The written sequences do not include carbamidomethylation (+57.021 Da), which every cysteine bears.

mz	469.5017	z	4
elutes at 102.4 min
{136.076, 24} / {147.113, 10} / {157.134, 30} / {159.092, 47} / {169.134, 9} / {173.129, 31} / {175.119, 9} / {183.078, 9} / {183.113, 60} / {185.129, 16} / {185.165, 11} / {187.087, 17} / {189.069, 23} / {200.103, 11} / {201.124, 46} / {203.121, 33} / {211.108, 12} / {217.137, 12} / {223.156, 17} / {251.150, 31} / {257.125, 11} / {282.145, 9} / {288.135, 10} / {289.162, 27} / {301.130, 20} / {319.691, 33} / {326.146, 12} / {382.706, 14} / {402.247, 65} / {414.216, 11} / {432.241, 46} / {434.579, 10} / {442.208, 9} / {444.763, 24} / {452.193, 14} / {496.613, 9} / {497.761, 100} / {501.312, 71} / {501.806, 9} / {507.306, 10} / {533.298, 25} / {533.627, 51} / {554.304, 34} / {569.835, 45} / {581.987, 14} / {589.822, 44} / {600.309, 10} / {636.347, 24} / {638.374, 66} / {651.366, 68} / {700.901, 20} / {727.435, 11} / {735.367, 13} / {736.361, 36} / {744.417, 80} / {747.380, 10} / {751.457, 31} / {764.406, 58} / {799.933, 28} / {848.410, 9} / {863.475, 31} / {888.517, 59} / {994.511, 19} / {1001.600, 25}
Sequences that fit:
  MGAQSVYHLHIHVLGGR [99%]
Mods: none
Molecular formula: C83H131N27O21S
Error: +2.3 ppm
Share of listed intensity explained: 48%
Backbone bonds with an ion: 14 of 16
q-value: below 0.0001
Protein's organism: Mus musculus
Residues the ladder does not order: A3-Q4
What each peak is: y1+ +R (175.119), y3+ +GG (289.162), y4+ +L (402.247), y5+ +V (501.312), y6+ +H (638.374), y6++ (319.691), y7+ +I (751.457), y8+ +H (888.517), y8++ (444.763), y9+ +L (1001.600), y10++ +H (569.835), y11++ +Y (651.366), y11+++ (434.579), y12++ +V (700.901), y13++ +S (744.417), y13+++ (496.613), y16+++ +GAQ (581.987), b2+ +MG (189.069), y14-NH3++ (799.933), y16-H2O++ (863.475), AQ internal (200.103), HL-CO internal (223.156), HL internal (251.150), GAQ internal (257.125), YH internal (301.130), YHL internal (414.216), Imm-Y (136.076)
Likely co-fragmented peptide: EVALMVQERFGK, 3+, precursor 469.59. Ions: y1+ (147.113), y4+ (507.306), y5+ (636.347), y6+ (764.406), y8+ (994.511)

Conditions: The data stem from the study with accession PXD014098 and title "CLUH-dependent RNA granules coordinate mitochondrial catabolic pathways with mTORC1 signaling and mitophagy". Sample source (organism): Mus musculus. Sample conditions: material: primary hepatocytes; genotype: liver-specific Cluh knockout. Digestion enzyme: trypsin. Instrument: Q Exactive; fragmentation: HCD.